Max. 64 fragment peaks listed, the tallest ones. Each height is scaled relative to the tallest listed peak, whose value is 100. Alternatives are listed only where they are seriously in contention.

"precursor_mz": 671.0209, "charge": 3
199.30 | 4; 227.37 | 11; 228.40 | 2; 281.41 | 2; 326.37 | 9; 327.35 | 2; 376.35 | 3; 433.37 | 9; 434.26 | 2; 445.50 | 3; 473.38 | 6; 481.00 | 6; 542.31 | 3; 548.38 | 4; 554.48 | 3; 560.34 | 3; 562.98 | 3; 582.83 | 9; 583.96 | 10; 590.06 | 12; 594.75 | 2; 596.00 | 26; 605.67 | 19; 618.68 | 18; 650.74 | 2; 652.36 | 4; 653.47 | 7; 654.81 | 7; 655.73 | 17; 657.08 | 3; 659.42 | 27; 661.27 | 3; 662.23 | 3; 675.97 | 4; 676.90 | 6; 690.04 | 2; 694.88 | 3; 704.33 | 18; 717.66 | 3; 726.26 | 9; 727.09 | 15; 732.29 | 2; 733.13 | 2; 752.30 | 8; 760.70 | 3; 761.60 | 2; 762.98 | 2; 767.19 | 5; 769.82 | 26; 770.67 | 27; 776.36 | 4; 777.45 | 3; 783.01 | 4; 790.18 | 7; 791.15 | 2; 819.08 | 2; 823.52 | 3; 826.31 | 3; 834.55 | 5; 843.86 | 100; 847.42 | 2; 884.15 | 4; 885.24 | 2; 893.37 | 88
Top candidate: LLVFSTDAGFHFAGDGK[+229.1629] - 99%
Monoisotopic mass: 2010.0414 Da; Mass error: -0.2 ppm; Intensity explained: 63%; Bonds covered: 13 of 16; Precursor neutral mass: 2010.041 Da; Order not shown by the fragments: F10-H11, F12-A13
Peak annotations:
199.30 | 4 a2; 227.37 | 11 b2; 228.40 | 2 ?; 281.41 | 2 ?; 326.37 | 9 b3; 327.35 | 2 ?; 376.35 | 3 y1; 433.37 | 9 y2; 434.26 | 2 y2 iso1; 445.50 | 3 ?; 473.38 | 6 b4; 481.00 | 6 ?; 542.31 | 3 ?; 548.38 | 4 y3; 554.48 | 3 y8²⁺; 560.34 | 3 ?; 562.98 | 3 ?; 582.83 | 9 y9²⁺; 583.96 | 10 ?; 590.06 | 12 ?; 594.75 | 2 ?; 596.00 | 26 y15³⁺; 605.67 | 19 ?; 618.68 | 18 y10²⁺; 650.74 | 2 ?; 652.36 | 4 ?; 653.47 | 7 ?; 654.81 | 7 ?; 655.73 | 17 ?; 657.08 | 3 ?; 659.42 | 27 y5-NH3 or b12-H2O²⁺; 661.27 | 3 ?; 662.23 | 3 ?; 675.97 | 4 y11²⁺; 676.90 | 6 ?; 690.04 | 2 ?; 694.88 | 3 ?; 704.33 | 18 b13²⁺; 717.66 | 3 ?; 726.26 | 9 y12²⁺; 727.09 | 15 ?; 732.29 | 2 ?; 733.13 | 2 ?; 752.30 | 8 ?; 760.70 | 3 ?; 761.60 | 2 ?; 762.98 | 2 ?; 767.19 | 5 ?; 769.82 | 26 y13²⁺; 770.67 | 27 ?; 776.36 | 4 ?; 777.45 | 3 ?; 783.01 | 4 ?; 790.18 | 7 b15²⁺; 791.15 | 2 ?; 819.08 | 2 ?; 823.52 | 3 y6; 826.31 | 3 ?; 834.55 | 5 ?; 843.86 | 100 y14²⁺; 847.42 | 2 ?; 884.15 | 4 ?; 885.24 | 2 ?; 893.37 | 88 y15²⁺

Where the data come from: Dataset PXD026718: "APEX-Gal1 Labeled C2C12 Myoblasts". The sample under study is from Mus musculus. Conditions of this sample: strain: C2C12; material: myoblast cells; treatment: APEX-galectin-1 proximity labeling; extract: streptavidin enrichment of biotinylated proteins. Digest: trypsin. Instrument = Orbitrap Fusion; fragmentation = CID. Fragments were measured at unit resolution, so match them within 0.5 m/z.